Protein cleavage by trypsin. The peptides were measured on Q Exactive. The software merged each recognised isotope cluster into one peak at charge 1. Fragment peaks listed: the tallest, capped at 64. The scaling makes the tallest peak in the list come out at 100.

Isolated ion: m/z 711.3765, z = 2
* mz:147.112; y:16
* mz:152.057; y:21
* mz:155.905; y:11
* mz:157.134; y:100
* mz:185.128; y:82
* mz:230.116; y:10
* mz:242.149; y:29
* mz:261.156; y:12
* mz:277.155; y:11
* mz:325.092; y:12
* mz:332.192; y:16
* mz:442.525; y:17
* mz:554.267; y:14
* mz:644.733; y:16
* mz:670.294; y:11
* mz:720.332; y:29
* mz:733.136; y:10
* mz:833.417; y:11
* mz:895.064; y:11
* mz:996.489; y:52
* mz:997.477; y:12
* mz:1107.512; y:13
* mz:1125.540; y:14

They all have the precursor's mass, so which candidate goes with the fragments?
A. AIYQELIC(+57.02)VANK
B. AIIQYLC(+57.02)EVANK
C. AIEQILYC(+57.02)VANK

Candidate B: AIIQYLC(+57.02)EVANK.

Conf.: 0.99
Ion assignments: 147.112 y1, 157.134 a2, 185.128 b2, 242.149 internal-IQ, 261.156 y2, 277.155 internal-YL, 332.192 y3, 720.332 y6, 833.417 y7, 1107.512 y9-NH3